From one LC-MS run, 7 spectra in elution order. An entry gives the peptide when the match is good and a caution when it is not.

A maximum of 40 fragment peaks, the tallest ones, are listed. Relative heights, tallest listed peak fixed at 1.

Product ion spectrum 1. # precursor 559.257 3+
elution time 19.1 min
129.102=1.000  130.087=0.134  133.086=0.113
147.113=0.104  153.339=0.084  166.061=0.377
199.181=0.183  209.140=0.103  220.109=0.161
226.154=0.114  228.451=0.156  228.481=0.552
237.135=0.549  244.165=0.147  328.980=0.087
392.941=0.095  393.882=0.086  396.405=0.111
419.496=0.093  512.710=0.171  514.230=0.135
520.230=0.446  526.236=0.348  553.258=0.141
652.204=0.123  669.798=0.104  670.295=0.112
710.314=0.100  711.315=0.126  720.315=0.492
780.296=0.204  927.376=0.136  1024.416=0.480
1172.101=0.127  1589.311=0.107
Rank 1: VHTGEKPFSCPECNK
Reliability: 90%
Lower-ranked matches: none in contention
Elemental formula: C71H110N20O23S2; Matched intensity: 55%; Order not fixed by the main ion series: G4-K6, S9-N14
What each peak is: {"129.102": "y1-18", "237.135": "b2", "720.315": "y13^2", "1024.416": "y9", "526.236": "y14^3", "780.296": "y7", "512.710": "y9^2", "553.258": "precursor-18^3", "927.376": "y8", "130.087": "y1-17", "711.315": "y13-18^2", "670.295": "y12^2 isotope", "147.113": "y1", "669.798": "y12^2", "209.140": "a2"}

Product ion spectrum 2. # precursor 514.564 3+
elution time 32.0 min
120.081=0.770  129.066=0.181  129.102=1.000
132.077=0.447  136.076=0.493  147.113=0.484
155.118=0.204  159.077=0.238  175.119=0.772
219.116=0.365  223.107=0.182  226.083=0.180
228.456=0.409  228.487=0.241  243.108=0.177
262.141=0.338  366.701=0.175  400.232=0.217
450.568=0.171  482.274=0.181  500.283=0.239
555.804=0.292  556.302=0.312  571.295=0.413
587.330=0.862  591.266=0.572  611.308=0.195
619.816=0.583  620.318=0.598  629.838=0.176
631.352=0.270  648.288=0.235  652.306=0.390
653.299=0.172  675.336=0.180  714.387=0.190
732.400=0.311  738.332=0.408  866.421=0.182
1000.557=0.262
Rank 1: M[Oxidation]VNDAEKFAEEDK
Reliability: 99%
Lower-ranked matches: none in contention
Elemental formula: C64H100N16O26S; Matched intensity: 31%; Order not fixed by the main ion series: M1-V2, N3-E6, A9-E11
What each peak is: {"129.102": "y1-18", "120.081": "imm. F", "591.266": "y5", "147.113": "y1", "738.332": "y6", "219.116": "a2", "262.141": "y2", "648.288": "y11^2", "866.421": "y7"}

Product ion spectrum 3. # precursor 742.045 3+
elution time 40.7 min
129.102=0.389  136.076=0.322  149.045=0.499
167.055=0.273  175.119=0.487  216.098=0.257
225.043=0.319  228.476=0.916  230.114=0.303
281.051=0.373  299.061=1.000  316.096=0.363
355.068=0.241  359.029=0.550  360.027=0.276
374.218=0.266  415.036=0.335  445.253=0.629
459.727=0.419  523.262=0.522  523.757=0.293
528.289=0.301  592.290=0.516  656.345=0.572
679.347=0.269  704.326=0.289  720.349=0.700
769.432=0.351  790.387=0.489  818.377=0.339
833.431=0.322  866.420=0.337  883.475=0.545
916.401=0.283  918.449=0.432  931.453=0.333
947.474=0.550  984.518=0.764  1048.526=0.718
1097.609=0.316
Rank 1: QTIAHQQQQLTNLQM[Oxidation]AAQR
Reliability: 99%
Lower-ranked matches: none in contention
Elemental formula: C91H154N32O31S; Matched intensity: 52%; Order not fixed by the main ion series: Q1-T2, I3-Q6, Q7-L10, A17-Q18
What each peak is: {"1048.526": "y9", "720.349": "y6", "445.253": "y4", "656.345": "y6-64", "947.474": "y8", "883.475": "y8-64", "523.262": "b9-18^2", "592.290": "y5", "790.387": "b7-17", "175.119": "y1", "918.449": "b8-17", "459.727": "b8-17^2", "769.432": "y7-64", "833.431": "y7", "1097.609": "y10-64", "230.114": "b2", "528.289": "y5-64", "523.757": "b9-17^2", "679.347": "b6", "374.218": "y3"}

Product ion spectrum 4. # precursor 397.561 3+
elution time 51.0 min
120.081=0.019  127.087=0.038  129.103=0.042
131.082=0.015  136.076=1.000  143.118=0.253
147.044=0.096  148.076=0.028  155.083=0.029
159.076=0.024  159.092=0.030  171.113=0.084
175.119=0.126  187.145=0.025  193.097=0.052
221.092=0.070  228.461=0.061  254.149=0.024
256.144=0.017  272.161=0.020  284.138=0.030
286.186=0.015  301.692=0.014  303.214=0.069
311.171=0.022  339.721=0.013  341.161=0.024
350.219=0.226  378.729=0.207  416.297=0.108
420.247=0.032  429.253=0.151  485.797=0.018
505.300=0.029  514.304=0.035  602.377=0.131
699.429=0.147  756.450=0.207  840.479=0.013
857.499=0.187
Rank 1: YGLTGPWIKR
Reliability: 99%
Lower-ranked matches: none in contention
Elemental formula: C57H87N15O13; Matched intensity: 92%; Order not fixed by the main ion series: none
What each peak is: {"136.076": "imm. Y", "143.118": "internal GL-28", "350.219": "y5^2", "756.450": "y6", "378.729": "y6^2", "857.499": "y7", "429.253": "y7^2", "699.429": "y5", "602.377": "y4", "175.119": "y1", "416.297": "y3", "171.113": "internal GL", "221.092": "b2", "303.214": "y2", "193.097": "a2", "127.087": "internal GP-28", "514.304": "y9^2", "420.247": "y7-18^2", "284.138": "internal PW", "159.092": "imm. W", "155.083": "internal GP", "505.300": "y9-18^2", "159.076": "internal TG", "254.149": "internal GLT-18", "341.161": "internal GPW", "272.161": "internal GLT", "485.797": "y8^2", "256.144": "internal PW-28", "286.186": "y2-17", "131.082": "internal TG-28", "301.692": "y4^2", "840.479": "y7-17"}

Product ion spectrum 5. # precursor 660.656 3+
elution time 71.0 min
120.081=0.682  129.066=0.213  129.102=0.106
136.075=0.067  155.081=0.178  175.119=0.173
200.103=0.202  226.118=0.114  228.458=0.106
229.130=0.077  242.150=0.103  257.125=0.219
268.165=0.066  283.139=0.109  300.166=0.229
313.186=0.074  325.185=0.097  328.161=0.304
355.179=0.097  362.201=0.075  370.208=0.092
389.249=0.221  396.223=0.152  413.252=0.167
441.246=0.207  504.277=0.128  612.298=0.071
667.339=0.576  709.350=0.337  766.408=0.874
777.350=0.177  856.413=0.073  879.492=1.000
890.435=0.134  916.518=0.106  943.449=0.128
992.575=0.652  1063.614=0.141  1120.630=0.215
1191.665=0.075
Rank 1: KSQDFGNLFSFPSYSQK
Reliability: 90%
Lower-ranked matches: none in contention
Elemental formula: C91H130N22O28; Matched intensity: 22%; Order not fixed by the main ion series: K1-N7, S13-Y14, S15-K17
What each peak is: {"120.081": "imm. F", "709.350": "y6", "777.350": "b7", "890.435": "b8", "943.449": "y8", "129.102": "y1-18", "355.179": "y6^2", "362.201": "y3", "856.413": "y7", "612.298": "y5", "136.075": "imm. Y"}

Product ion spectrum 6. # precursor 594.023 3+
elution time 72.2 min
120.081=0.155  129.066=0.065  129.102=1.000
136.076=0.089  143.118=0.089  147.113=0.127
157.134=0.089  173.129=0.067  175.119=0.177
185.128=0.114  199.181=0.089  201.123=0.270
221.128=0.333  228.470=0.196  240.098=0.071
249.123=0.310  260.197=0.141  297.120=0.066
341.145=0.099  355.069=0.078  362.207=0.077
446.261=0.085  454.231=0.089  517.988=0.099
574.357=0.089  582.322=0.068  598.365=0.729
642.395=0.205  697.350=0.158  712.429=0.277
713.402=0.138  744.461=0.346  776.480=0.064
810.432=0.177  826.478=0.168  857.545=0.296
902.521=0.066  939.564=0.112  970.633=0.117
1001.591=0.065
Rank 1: DIKPENLLLGLKGELK
Reliability: 99%
Lower-ranked matches: none in contention
Elemental formula: C81H142N20O24; Matched intensity: 49%; Order not fixed by the main ion series: D1-I2, P4-N6, G10-L11, G13-E14
What each peak is: {"129.102": "y1-18", "744.461": "y7", "857.545": "y8", "712.429": "y13^2", "201.123": "a2", "810.432": "b7", "697.350": "b6", "260.197": "y2", "147.113": "y1", "970.633": "y9", "517.988": "y14^3", "341.145": "internal PEN", "454.231": "internal PENL", "574.357": "y5", "446.261": "y4", "776.480": "y14^2"}

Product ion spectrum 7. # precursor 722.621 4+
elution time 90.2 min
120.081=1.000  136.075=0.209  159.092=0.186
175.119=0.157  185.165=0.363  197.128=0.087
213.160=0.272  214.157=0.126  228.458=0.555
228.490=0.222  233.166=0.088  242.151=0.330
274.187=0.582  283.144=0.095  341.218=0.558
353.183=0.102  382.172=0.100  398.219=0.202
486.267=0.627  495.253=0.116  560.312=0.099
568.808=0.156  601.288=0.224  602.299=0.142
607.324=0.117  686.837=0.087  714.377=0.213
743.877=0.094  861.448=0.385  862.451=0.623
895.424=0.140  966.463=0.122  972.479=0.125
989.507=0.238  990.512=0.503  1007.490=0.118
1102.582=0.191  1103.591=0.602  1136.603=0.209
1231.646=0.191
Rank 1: FLHYFEGIHLDIPKETVNTLAADFP
Reliability: 60%
Lower-ranked matches: none in contention
What each peak is: {"120.081": "imm. F", "989.507": "b8-18", "136.075": "imm. Y", "398.219": "b3", "1007.490": "b8", "495.253": "b8-18^2", "233.166": "a2", "686.837": "b11^2"}

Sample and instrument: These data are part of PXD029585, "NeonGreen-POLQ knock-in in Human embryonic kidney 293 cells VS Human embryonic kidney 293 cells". Species sampled: Homo sapiens. Sample conditions: strain: HEK-293T; material: nuclear extract; extract: mNeonGreen-Trap immunoprecipitation. Digestion protease: trypsin. The peptide ions were fragmented by HCD; the mass spectrometer was Orbitrap Exploris 480.